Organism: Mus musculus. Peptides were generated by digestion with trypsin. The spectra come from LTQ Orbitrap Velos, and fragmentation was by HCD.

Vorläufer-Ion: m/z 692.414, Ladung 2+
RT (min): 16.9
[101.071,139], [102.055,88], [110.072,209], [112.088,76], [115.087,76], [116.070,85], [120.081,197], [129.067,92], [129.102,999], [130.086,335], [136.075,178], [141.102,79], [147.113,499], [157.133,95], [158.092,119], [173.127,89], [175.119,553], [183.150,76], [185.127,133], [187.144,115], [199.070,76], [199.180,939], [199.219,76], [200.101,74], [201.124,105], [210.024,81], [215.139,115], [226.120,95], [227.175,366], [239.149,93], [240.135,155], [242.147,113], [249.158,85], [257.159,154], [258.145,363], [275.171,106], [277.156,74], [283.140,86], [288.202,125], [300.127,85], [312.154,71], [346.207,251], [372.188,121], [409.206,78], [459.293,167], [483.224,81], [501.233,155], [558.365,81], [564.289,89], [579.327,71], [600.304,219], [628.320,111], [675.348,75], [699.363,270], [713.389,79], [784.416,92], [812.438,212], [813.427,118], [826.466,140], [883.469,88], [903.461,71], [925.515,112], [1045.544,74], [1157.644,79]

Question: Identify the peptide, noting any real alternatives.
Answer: IIAGDKEVVIAQK - almost certain, 99%

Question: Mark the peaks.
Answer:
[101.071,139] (immonium Q), [102.055,88] (immonium E), [110.072,209] (n/a), [112.088,76] (n/a), [115.087,76] (n/a), [116.070,85] (n/a), [120.081,197] (n/a), [129.067,92] (n/a), [129.102,999] (y1-H2O+), [130.086,335] (y1-NH3+), [136.075,178] (n/a), [141.102,79] (n/a), [147.113,499] (y1+), [157.133,95] (n/a), [158.092,119] (n/a), [173.127,89] (n/a), [175.119,553] (n/a), [183.150,76] (n/a), [185.127,133] (n/a), [187.144,115] (n/a), [199.070,76] (n/a), [199.180,939] (a2+), [199.219,76] (n/a), [200.101,74] (n/a), [201.124,105] (n/a), [210.024,81] (n/a), [215.139,115] (n/a), [226.120,95] (n/a), [227.175,366] (b2+), [239.149,93] (n/a), [240.135,155] (n/a), [242.147,113] (internal IAG), [249.158,85] (n/a), [257.159,154] (y2-H2O+), [258.145,363] (y2-NH3+), [275.171,106] (y2+), [277.156,74] (n/a), [283.140,86] (n/a), [288.202,125] (n/a), [300.127,85] (n/a), [312.154,71] (n/a), [346.207,251] (y3+), [372.188,121] (internal AGDK), [409.206,78] (n/a), [459.293,167] (y4+), [483.224,81] (n/a), [501.233,155] (n/a), [558.365,81] (y5+), [564.289,89] (n/a), [579.327,71] (y11++), [600.304,219] (n/a), [628.320,111] (n/a), [675.348,75] (n/a), [699.363,270] (n/a), [713.389,79] (n/a), [784.416,92] (n/a), [812.438,212] (n/a), [813.427,118] (n/a), [826.466,140] (b8+), [883.469,88] (n/a), [903.461,71] (n/a), [925.515,112] (n/a), [1045.544,74] (n/a), [1157.644,79] (y11+)

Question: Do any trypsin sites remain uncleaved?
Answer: 1 in total, after K6.

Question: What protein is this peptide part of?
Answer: Protein transport protein Sec31A (Sec31a, Q3UPL0), residues 106 to 118.

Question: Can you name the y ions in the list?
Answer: y1, y2, y3, y4, y5 and y11.